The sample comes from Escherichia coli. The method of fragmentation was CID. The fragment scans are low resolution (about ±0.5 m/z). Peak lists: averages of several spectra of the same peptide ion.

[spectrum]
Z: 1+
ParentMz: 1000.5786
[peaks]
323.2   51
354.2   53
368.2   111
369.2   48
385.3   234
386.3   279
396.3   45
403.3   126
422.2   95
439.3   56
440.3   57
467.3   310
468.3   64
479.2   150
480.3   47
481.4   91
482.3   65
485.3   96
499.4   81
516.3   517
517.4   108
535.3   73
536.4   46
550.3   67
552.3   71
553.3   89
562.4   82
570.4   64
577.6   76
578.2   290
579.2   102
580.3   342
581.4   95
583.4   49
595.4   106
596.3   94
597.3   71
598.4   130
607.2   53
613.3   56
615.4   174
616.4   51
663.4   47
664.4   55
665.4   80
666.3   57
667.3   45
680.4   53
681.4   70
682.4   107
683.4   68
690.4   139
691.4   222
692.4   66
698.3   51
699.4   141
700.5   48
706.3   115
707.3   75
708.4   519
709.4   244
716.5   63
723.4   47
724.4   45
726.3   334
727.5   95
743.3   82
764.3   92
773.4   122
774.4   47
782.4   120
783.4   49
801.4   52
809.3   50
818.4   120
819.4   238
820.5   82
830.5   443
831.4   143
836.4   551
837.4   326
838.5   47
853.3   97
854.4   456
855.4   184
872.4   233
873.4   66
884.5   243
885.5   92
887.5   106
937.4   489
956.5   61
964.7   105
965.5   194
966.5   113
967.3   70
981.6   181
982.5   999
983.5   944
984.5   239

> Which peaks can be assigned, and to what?
p-H2O = 982.5, b9-H2O = 836.4, b8-H2O = 708.4, y4 = 516.3, b9 = 854.4, y8 = 830.5, b7-H2O = 580.3, b8 = 726.3, b9-H2O isotope = 837.4, b6-H2O = 467.3, b8-H2O isotope = 709.4, y3-H2O = 385.3, b9 isotope = 855.4, y5 = 615.4, y8 isotope = 831.4, b7 = 598.4, y3 = 403.3, y7 = 773.4, b5-H2O = 368.2, y4 isotope = 517.4, y9 = 887.5, b6 = 485.3, b7-H2O isotope = 581.4, b6-H2O isotope = 468.3, y5 isotope = 616.4, y7 isotope = 774.4

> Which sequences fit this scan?
LGGGTVLQQK
Confidence: confident
Next best: none